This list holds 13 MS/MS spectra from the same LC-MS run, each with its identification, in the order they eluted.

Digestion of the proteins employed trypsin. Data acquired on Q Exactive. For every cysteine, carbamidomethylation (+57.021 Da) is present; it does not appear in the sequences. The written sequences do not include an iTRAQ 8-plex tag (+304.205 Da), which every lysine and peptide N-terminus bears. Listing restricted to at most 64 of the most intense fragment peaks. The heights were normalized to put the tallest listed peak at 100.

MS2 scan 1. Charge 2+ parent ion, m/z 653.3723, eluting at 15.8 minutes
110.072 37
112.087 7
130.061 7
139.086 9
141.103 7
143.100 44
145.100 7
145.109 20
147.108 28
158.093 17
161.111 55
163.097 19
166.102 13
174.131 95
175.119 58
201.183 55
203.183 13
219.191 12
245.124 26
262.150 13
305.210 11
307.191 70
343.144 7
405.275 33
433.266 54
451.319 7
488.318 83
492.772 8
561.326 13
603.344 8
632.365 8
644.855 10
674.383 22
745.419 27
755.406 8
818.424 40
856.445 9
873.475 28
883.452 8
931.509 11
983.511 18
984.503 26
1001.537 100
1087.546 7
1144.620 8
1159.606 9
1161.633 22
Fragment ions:
m/z 112.087: R-NH3 immonium
m/z 158.093: y_1-NH3
m/z 175.119: y_1
m/z 245.124: y_2-NH3
m/z 262.150: y_2
m/z 305.210: intact tag
m/z 405.275: a_1
m/z 433.266: b_1
m/z 488.318: y_4
m/z 561.326: b_2
m/z 603.344: y_5
m/z 632.365: b_3
m/z 644.855: precursor-NH3++
m/z 674.383: y_6
m/z 745.419: y_7
m/z 818.424: b_5
m/z 856.445: y_8-NH3
m/z 873.475: y_8
m/z 931.509: b_6
Suggested sequence: QQAADLISR (confident, 99%)

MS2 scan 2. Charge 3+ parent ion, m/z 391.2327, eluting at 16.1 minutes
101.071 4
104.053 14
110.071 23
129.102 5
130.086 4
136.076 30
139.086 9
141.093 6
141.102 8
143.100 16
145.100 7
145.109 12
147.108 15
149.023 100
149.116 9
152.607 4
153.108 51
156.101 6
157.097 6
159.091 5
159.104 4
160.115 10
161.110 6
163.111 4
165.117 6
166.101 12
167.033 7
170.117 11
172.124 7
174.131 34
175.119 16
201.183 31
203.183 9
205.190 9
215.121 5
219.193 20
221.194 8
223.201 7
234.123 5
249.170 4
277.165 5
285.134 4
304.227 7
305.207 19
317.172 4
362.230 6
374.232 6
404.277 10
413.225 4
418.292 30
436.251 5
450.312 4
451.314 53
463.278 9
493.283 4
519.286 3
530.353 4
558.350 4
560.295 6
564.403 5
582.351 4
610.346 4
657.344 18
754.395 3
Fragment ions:
m/z 110.071: H immonium
m/z 175.119: y_1
m/z 413.225: y_3
m/z 418.292: b_1
m/z 560.295: y_4
m/z 657.344: y_5
m/z 754.395: y_6
Suggested sequence: LPPFHTR (fairly confident, 90%)

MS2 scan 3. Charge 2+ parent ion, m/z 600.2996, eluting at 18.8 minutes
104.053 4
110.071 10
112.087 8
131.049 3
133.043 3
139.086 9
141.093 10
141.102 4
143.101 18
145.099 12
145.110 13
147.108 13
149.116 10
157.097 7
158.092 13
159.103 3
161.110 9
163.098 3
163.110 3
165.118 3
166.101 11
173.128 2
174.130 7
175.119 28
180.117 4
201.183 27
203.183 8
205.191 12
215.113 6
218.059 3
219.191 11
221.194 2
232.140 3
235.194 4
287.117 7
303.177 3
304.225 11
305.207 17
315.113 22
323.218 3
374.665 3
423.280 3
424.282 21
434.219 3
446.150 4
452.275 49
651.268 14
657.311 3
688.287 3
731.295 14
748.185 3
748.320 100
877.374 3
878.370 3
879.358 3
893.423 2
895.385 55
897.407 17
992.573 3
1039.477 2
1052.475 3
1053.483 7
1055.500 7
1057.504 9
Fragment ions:
m/z 104.053: M immonium
m/z 112.087: R-NH3 immonium
m/z 133.043: C(cam) immonium
m/z 158.092: y_1-NH3
m/z 175.119: y_1
m/z 215.113: y_2-NH3
m/z 232.140: y_2
m/z 303.177: y_3
m/z 315.113: internal-PGC
m/z 374.665: y_7++
m/z 424.282: a_1
m/z 434.219: y_4
m/z 446.150: internal-PGCM
m/z 452.275: b_1
m/z 651.268: y_6
m/z 731.295: y_7-NH3
m/z 748.320: y_7
Suggested sequence: FPGCMAGR (confident, 99%)

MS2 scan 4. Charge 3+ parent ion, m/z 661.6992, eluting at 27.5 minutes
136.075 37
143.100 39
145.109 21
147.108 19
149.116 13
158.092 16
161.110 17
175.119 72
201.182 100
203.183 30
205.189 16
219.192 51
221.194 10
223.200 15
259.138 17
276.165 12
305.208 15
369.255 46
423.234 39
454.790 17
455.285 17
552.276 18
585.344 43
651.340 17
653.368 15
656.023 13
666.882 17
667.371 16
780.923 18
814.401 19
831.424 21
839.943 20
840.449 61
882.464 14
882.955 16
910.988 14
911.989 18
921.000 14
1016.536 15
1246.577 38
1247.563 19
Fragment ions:
m/z 136.075: Y immonium
m/z 158.092: y_1-NH3
m/z 175.119: y_1
m/z 259.138: y_2-NH3
m/z 276.165: y_2
m/z 305.208: intact tag
m/z 369.255: b_1++
m/z 423.234: y_3
m/z 454.790: b_3++
m/z 552.276: y_4
m/z 585.344: b_5++
m/z 651.340: y_5
m/z 656.023: precursor-NH3+++
m/z 666.882: b_6++
m/z 780.923: b_8++
m/z 814.401: y_6
m/z 1246.577: y_10
Suggested sequence: KGNFNYVEFTR (confident, 99%)

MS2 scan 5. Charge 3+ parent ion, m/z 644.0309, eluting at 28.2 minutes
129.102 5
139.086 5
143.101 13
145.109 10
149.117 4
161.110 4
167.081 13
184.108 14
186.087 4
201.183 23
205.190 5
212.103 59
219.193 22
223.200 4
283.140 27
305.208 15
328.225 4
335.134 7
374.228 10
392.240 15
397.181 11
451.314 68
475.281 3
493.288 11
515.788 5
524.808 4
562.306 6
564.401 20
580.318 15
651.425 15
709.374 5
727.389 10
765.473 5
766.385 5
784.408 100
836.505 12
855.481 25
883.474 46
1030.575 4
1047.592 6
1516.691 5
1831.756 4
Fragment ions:
m/z 184.108: internal-PN-CO
m/z 186.087: internal-NA
m/z 212.103: internal-PN
m/z 283.140: internal-PNA
m/z 305.208: intact tag
m/z 374.228: y_4-H2O++
m/z 392.240: b_1
m/z 397.181: internal-PNAN
m/z 451.314: y_1
m/z 475.281: b_2-H2O
m/z 493.288: b_2
m/z 515.788: y_7-NH3++
m/z 562.306: b_3-H2O
m/z 564.401: y_2
m/z 580.318: b_3
m/z 651.425: y_3
m/z 709.374: b_4-H2O
m/z 727.389: b_4
m/z 765.473: y_4
m/z 766.385: b_5-H2O
m/z 784.408: b_5
m/z 836.505: y_5
m/z 855.481: a_6
m/z 883.474: b_6
m/z 1030.575: y_7-NH3
m/z 1047.592: y_7
Suggested sequence: STSFGVPNANSIK (confident, 99%)

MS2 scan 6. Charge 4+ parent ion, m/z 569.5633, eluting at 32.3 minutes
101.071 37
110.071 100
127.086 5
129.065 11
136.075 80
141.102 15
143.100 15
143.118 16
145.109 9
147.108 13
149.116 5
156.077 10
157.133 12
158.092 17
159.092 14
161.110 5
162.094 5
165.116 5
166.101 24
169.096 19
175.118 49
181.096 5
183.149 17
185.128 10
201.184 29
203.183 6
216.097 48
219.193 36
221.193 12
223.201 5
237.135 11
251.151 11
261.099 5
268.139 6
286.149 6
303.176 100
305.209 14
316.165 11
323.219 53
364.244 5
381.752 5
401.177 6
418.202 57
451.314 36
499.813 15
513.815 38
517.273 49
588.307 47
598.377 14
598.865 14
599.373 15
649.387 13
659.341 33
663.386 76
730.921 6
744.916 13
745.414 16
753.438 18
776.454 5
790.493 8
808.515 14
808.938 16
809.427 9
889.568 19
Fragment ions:
m/z 101.071: Q immonium
m/z 110.071: H immonium
m/z 129.065: internal-GA
m/z 136.075: Y immonium
m/z 158.092: y_1-NH3
m/z 175.118: y_1
m/z 237.135: internal-VH
m/z 251.151: internal-HL
m/z 286.149: y_3-NH3
m/z 303.176: y_3
m/z 305.209: intact tag
m/z 401.177: y_4-NH3
m/z 418.202: y_4
m/z 513.815: b_7++
m/z 517.273: y_5
m/z 588.307: y_6
m/z 598.865: b_9++
m/z 659.341: y_7
m/z 663.386: b_10++
m/z 744.916: b_11++
m/z 745.414: b_11++ M+1
m/z 790.493: b_5
m/z 808.938: b_12++
m/z 889.568: b_6
Suggested sequence: LASTLVHLGEYQAAVDGAR (confident, 99%)

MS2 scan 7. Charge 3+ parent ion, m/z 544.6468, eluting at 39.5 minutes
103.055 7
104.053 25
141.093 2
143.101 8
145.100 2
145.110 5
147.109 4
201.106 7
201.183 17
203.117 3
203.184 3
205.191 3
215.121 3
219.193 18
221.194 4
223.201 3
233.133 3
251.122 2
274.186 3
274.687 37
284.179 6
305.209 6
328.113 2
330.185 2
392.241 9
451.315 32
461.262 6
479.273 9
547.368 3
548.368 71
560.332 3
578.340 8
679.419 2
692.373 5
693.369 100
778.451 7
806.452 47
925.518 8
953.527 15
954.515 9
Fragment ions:
m/z 104.053: M immonium
m/z 274.687: y_2++
m/z 305.209: intact tag
m/z 392.241: b_1
m/z 451.315: y_1
m/z 461.262: b_2-H2O
m/z 479.273: b_2
m/z 548.368: y_2
m/z 560.332: b_3-H2O
m/z 578.340: b_3
m/z 693.369: b_4
m/z 806.452: b_5
m/z 925.518: a_6
m/z 953.527: b_6
Suggested sequence: SSVDLFMPK (confident, 99%)

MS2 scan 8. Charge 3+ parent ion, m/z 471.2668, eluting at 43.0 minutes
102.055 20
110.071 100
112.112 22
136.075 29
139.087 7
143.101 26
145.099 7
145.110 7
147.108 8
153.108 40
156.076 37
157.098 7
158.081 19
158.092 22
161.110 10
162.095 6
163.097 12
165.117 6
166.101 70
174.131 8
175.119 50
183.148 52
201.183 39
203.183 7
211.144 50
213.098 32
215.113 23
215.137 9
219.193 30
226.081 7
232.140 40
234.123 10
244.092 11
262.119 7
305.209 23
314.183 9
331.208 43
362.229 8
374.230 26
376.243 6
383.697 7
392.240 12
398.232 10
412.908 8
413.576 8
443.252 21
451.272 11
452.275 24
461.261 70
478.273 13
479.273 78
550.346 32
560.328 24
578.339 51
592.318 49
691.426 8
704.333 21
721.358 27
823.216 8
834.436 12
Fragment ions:
m/z 102.055: E immonium
m/z 157.098: internal-VG
m/z 158.092: y_1-NH3
m/z 175.119: y_1
m/z 215.113: y_2-NH3
m/z 226.081: internal-EN-H2O
m/z 232.140: y_2
m/z 244.092: internal-EN
m/z 305.209: intact tag
m/z 314.183: y_3-NH3
m/z 331.208: y_3
m/z 392.240: b_1
m/z 451.272: a_2
m/z 461.261: b_2-H2O
m/z 478.273: y_4
m/z 479.273: b_2
m/z 550.346: a_3
m/z 560.328: b_3-H2O
m/z 578.339: b_3
m/z 592.318: y_5
m/z 691.426: b_4
m/z 704.333: y_6-NH3
m/z 721.358: y_6
m/z 834.436: y_7
Suggested sequence: SSVLENFVGR (confident, 99%)

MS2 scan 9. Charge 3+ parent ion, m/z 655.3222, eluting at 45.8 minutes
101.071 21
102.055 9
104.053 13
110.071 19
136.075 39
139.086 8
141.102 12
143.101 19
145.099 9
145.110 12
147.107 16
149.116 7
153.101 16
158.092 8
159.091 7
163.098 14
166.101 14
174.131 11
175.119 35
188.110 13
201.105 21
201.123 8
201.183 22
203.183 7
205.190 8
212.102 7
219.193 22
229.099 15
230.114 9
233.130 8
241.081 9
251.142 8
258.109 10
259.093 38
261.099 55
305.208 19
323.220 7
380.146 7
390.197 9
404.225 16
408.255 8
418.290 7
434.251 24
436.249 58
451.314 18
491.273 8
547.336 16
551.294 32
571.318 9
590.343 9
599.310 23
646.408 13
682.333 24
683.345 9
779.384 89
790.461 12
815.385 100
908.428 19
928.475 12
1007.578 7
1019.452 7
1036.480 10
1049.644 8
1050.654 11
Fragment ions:
m/z 101.071: Q immonium
m/z 102.055: E immonium
m/z 104.053: M immonium
m/z 136.075: Y immonium
m/z 158.092: y_1-NH3
m/z 175.119: y_1
m/z 201.105: internal-PM-CO
m/z 212.102: internal-SAA-H2O
m/z 229.099: internal-PM
m/z 230.114: internal-SAA
m/z 258.109: internal-QE
m/z 380.146: internal-YTD
m/z 390.197: y_7++
m/z 404.225: y_4
m/z 408.255: a_1
m/z 436.249: b_1
m/z 551.294: y_5
m/z 571.318: a_2
m/z 599.310: b_2
m/z 682.333: y_6
m/z 779.384: y_7
m/z 815.385: b_4
m/z 908.428: y_8
m/z 928.475: b_5
m/z 1019.452: y_9-NH3
m/z 1036.480: y_9
Suggested sequence: MYTDIQEPMFSAAR (confident, 99%)

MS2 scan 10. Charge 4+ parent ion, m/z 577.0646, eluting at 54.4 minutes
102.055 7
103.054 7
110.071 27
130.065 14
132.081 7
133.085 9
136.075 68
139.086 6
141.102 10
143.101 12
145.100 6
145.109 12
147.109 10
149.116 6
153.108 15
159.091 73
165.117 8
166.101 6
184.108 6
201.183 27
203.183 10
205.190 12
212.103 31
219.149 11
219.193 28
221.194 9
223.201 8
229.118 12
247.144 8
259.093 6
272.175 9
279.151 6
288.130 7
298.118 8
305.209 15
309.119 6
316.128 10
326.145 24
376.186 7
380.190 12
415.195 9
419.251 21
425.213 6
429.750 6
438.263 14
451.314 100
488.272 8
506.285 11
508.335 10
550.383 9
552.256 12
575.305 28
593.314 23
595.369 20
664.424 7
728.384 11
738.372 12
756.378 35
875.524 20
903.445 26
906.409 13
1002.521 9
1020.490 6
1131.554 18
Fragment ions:
m/z 102.055: E immonium
m/z 136.075: Y immonium
m/z 159.091: W immonium
m/z 184.108: internal-PN-CO
m/z 212.103: internal-PN
m/z 219.149: internal-FV-CO
m/z 229.118: internal-VE
m/z 247.144: internal-FV
m/z 288.130: internal-EW-CO
m/z 298.118: internal-EW-H2O
m/z 305.209: intact tag
m/z 316.128: internal-EW
m/z 326.145: internal-PNN
m/z 376.186: internal-FVE
m/z 415.195: internal-VEW
m/z 419.251: b_1
m/z 425.213: internal-PNNV
m/z 429.750: y_5-NH3++
m/z 438.263: y_5++
m/z 451.314: y_1
m/z 488.272: b_2-H2O
m/z 506.285: b_2
m/z 550.383: y_2
m/z 575.305: b_3-H2O
m/z 593.314: b_3
m/z 664.424: y_3
m/z 728.384: a_4
m/z 738.372: b_4-H2O
m/z 756.378: b_4
m/z 875.524: y_5
m/z 903.445: b_5
m/z 1002.521: b_6
m/z 1131.554: b_7
Suggested sequence: NSSYFVEWIPNNVK (confident, 99%)

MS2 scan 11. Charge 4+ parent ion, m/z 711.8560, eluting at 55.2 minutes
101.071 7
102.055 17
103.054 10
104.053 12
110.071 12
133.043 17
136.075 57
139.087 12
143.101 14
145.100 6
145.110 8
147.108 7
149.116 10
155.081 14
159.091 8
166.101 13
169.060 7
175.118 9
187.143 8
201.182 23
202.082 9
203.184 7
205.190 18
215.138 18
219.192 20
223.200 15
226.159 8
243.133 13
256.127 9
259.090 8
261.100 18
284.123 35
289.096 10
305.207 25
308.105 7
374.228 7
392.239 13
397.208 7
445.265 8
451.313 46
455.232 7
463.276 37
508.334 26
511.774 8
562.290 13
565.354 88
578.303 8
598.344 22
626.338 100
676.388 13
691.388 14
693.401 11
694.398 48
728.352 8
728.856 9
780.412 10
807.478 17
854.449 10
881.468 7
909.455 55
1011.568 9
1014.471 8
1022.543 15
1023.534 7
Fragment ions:
m/z 102.055: E immonium
m/z 104.053: M immonium
m/z 133.043: C(cam) immonium
m/z 136.075: Y immonium
m/z 155.081: internal-PG
m/z 187.143: internal-IT-CO
m/z 202.082: internal-SN
m/z 215.138: internal-IT
m/z 226.159: y_1++
m/z 243.133: internal-EI
m/z 284.123: internal-PGE
m/z 289.096: internal-CAG
m/z 305.207: intact tag
m/z 308.105: internal-FC
m/z 392.239: b_1
m/z 445.265: b_2-H2O
m/z 451.313: y_1
m/z 463.276: b_2
m/z 508.334: y_2
m/z 565.354: y_3
m/z 598.344: a_3
m/z 626.338: b_3
m/z 676.388: y_4-H2O
m/z 694.398: y_4
m/z 780.412: b_5
m/z 807.478: y_5
m/z 909.455: b_6
m/z 1011.568: y_7
m/z 1022.543: b_7
Suggested sequence: SAYPGEITSNMFCAGFLEGGK (confident, 99%)

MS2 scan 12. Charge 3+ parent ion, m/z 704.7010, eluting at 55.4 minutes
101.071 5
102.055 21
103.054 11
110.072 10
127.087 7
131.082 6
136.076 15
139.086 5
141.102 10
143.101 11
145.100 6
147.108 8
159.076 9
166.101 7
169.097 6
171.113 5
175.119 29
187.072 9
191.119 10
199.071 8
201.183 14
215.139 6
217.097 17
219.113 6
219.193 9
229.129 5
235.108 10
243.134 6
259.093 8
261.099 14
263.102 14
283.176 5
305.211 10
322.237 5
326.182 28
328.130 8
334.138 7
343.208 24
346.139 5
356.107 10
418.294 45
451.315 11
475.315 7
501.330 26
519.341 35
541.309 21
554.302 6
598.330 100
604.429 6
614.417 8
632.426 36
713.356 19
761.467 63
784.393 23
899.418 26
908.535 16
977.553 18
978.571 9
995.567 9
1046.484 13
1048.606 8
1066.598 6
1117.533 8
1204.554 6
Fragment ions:
m/z 102.055: E immonium
m/z 131.082: internal-SA-CO
m/z 141.102: internal-PA-CO
m/z 159.076: internal-SA
m/z 169.097: internal-PA
m/z 175.119: y_1
m/z 187.072: internal-DA
m/z 191.119: internal-AF-CO
m/z 215.139: internal-TL
m/z 217.097: internal-FS-H2O
m/z 219.113: internal-AF
m/z 229.129: y_2-NH3
m/z 235.108: internal-FS
m/z 243.134: internal-LE
m/z 263.102: internal-FD
m/z 305.211: intact tag
m/z 326.182: y_3-NH3
m/z 334.138: internal-AFD
m/z 343.208: y_3
m/z 418.294: b_1
m/z 501.330: b_2-H2O
m/z 519.341: b_2
m/z 541.309: y_5
m/z 598.330: y_6
m/z 604.429: a_3
m/z 614.417: b_3-H2O
m/z 632.426: b_3
m/z 713.356: y_7
m/z 761.467: b_4
m/z 784.393: y_8
m/z 899.418: y_9
m/z 908.535: b_5
m/z 977.553: b_6-H2O
m/z 995.567: b_6
m/z 1046.484: y_10
m/z 1048.606: b_7-H2O
m/z 1066.598: b_7
m/z 1117.533: y_11
m/z 1204.554: y_12
Suggested sequence: LTLEFSAFDADGPTPAR (confident, 99%)

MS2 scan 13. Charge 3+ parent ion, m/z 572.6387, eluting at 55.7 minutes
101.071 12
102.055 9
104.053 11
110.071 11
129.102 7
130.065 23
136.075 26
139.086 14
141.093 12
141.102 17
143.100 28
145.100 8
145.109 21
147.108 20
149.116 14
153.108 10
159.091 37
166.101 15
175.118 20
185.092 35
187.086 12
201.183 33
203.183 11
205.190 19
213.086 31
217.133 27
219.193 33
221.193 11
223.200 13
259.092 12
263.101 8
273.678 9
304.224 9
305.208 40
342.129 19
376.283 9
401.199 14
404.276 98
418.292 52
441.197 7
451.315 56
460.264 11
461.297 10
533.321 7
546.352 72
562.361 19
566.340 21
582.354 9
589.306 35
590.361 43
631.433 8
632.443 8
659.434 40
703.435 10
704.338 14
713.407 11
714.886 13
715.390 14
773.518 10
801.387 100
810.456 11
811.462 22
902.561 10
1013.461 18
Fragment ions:
m/z 102.055: E immonium
m/z 159.091: W immonium
m/z 175.118: y_1
m/z 305.208: intact tag
m/z 342.129: internal-PDE
m/z 376.283: a_1
m/z 401.199: y_6++
m/z 404.276: b_1
m/z 441.197: internal-PDEV
m/z 460.264: y_3
m/z 562.361: a_2
m/z 589.306: y_4
m/z 590.361: b_2
m/z 703.435: b_3
m/z 704.338: y_5
m/z 801.387: y_6
m/z 1013.461: y_8
Suggested sequence: VWIPDPDEVWR (confident, 99%)